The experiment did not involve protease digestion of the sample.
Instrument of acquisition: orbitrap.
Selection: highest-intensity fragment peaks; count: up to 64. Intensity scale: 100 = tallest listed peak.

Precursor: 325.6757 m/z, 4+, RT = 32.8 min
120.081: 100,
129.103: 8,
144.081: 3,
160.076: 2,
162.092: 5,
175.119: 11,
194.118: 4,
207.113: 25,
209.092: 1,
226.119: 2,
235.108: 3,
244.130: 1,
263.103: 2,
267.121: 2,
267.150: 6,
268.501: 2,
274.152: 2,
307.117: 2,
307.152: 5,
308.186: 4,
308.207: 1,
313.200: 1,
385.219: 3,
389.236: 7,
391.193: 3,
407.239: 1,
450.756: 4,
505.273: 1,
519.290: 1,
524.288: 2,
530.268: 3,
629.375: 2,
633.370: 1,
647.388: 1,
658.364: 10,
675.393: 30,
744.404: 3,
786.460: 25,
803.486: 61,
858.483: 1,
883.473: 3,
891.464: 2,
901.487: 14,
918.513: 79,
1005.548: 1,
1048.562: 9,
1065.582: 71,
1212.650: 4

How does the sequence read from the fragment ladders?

The precursor is at m/z 325.6757, its charge is 4+, and its neutral mass is 1298.674 Da.

The y ladder begins at 19.018 (water plus a proton) and is read from the C-terminus:
y1 175.119: +156.101 = R
y3 391.193: +216.074 = a gap consistent with C + L/I, or D + T, or E + S
y5 675.393: +284.200 = a gap consistent with K + R
y6 803.486: +128.093 = K
y7 918.513: +115.027 = D
y8 1065.582: +147.069 = F
y9 1212.650: +147.068 = F
Step from the last y ion to MH+: 87.03 = S

These steps get as far as SFFDK[284.200][216.074]R, leaving the gaps open.

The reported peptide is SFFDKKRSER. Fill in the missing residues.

284.200 Da is KR, whose residues add up to 284.196.
216.074 Da is SE, whose residues add up to 216.075.
Its calculated mass is 1298.673 Da, and the precursor gives 1298.674.

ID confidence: 99%
Peak annotations: immonium F at 120.08, y1 at 175.12, a2 at 207.11, b2 at 235.11, int(DK) at 244.13, int(FD) at 263.10, y8^4+ at 267.15, y6^3+ at 268.50, y4^2+ at 274.15, y3 at 391.19, y7-18^2+ at 450.76, int(FDKK) at 519.29, y8-18^2+ at 524.29, y4-17 at 530.27, y5-17 at 658.36, y5 at 675.39, y6-17 at 786.46, y6 at 803.49, y7-17 at 901.49, y7 at 918.51, y8-17 at 1048.56, y8 at 1065.58, y9 at 1212.65